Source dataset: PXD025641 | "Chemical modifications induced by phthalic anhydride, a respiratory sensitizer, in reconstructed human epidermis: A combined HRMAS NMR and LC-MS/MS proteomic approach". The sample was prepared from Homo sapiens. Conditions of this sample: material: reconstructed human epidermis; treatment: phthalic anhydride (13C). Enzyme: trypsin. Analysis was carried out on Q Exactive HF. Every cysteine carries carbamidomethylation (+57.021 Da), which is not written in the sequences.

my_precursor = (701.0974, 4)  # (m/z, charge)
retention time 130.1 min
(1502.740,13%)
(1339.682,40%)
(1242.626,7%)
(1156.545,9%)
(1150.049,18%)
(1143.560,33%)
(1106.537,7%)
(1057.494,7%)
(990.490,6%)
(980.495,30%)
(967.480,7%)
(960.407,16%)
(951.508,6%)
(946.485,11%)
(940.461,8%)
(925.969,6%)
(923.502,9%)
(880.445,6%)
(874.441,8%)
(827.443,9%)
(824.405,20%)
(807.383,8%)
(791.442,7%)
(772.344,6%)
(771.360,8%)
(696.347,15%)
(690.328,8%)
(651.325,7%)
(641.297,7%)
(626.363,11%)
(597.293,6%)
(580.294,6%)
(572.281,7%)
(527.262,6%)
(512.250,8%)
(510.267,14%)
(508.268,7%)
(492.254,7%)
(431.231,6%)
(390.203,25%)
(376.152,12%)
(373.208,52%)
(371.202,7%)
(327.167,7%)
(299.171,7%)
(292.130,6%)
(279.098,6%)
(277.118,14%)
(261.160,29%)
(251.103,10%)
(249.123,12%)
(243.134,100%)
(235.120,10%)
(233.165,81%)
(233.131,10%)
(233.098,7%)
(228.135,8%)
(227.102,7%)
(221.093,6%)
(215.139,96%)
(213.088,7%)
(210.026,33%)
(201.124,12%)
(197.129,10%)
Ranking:
  IEFISTMEGYKYPVYGVQWHPEK | 99%
Calculated mass: 2800.3571 Da
Precursor error: +1.2 ppm
Share of listed intensity explained: 71%
Cleavages seen: 15 of 22
Protein: Gamma-glutamyl hydrolase (GGH, Q92820)
Location: 225-247
Organism: Homo sapiens
Neutral mass: 2800.360 Da
Residues the ladder does not order: I1-E2, T6-M7, G9-K11, G16-V17, P21-K23
Peak labels: 373.208 is y3; 510.267 is y4; 696.347 is y5; 824.405 is y6; 980.495 is y8; 1143.560 is y9; 572.281 is y9^2+; 1242.626 is y10; 1339.682 is y11; 1502.740 is y12; 925.969 is y15^2+; 990.490 is y16^2+; 1106.537 is y18^2+; 1150.049 is y19^2+; 243.134 is b2; 390.203 is b3; 492.254 is y4-H2O; 807.383 is y6-NH3; 215.139 is a2; 197.129 is int(PV); 201.124 is int(IS); 221.093 is int(GY); 227.102 is int(PE); 228.135 is int(VQ); 233.098 is int(TM); 233.165 is int(FI-CO); 235.120 is int(HP); 249.123 is int(EF-CO); 261.160 is int(FI); 277.118 is int(EF); 512.250 is int(GYKY)